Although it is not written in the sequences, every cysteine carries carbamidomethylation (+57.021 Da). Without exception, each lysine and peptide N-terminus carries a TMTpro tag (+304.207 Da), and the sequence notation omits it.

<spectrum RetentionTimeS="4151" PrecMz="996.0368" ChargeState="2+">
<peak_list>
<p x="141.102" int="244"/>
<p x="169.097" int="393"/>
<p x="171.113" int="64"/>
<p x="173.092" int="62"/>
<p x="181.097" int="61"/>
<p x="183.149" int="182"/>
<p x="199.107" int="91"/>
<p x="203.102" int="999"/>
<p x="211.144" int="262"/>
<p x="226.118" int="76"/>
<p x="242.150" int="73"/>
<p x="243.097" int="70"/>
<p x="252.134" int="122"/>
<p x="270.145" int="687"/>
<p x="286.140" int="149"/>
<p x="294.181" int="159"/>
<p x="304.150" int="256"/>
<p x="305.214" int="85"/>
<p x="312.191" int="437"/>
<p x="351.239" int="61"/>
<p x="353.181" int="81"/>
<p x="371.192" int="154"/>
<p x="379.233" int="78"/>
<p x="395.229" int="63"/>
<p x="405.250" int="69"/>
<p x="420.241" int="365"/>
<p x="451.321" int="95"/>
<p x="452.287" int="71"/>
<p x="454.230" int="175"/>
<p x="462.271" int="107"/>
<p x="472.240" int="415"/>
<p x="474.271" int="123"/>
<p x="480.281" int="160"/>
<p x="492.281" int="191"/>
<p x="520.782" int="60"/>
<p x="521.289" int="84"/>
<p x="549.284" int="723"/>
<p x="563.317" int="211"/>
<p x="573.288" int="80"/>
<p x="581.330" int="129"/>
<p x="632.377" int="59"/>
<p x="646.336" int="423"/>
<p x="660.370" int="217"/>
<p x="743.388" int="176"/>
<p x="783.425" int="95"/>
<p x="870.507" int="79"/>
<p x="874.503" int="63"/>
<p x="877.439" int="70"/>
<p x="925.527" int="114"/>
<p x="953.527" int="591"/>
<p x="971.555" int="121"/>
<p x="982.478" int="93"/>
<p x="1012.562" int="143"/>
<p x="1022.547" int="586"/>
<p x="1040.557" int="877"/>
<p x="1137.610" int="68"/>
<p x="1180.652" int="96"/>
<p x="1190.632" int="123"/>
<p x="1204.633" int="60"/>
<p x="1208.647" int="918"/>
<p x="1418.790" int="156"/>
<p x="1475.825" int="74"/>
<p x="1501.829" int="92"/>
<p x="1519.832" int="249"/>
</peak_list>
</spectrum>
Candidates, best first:
- DEPPPLSPAPLTPATPS [high, 99%]
PTMs: only the fixed ones
Explained intensity: 88%
Cleavages seen: 12 of 16
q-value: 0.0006
Protein: E3 ubiquitin-protein ligase HUWE1 (Huwe1, Q7TMY8)
Residues: 3916-3932
Peak labels:
  203.102 y_2
  304.150 y_3
  472.240 y_5
  573.288 y_6
  783.425 y_8
  420.241 b_1
  549.284 b_2
  646.336 b_3
  743.388 b_4
  953.527 b_6
  1040.557 b_7
  1137.610 b_8
  1208.647 b_9
  1418.790 b_11
  1519.832 b_12
  286.140 y_3-18
  454.230 y_5-18
  1022.547 b_7-18
  1190.632 b_9-18
  1501.829 b_12-18
  521.289 a_2
  925.527 a_6
  1012.562 a_7
  1180.652 a_9
  141.102 int. PA-28
  169.097 int. PA
  171.113 int. TP-28
  173.092 int. AT
  181.097 int. TP-18
  183.149 int. PL-28
  199.107 int. TP
  211.144 int. PL
  252.134 int. TPA-18
  270.145 int. TPA
  294.181 int. PLT-18
  312.191 int. PLT
  353.181 int. SPAP
  371.192 int. TPAT
  379.233 int. PAPL
  395.229 int. PPLS
  405.250 int. PPPL
  480.281 int. PAPLT
  492.281 int. PPPLS
  563.317 int. PPLSPA
  581.330 int. PLTPAT
  305.214 intact tag

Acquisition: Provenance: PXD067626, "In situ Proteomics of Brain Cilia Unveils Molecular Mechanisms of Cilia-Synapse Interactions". The specimen is from Mus musculus. Sample details: extract: streptavidin-enriched biotinylated proteins; fraction: fraction 3. Digestion of the proteins employed trypsin. Ion dissociation was performed by HCD.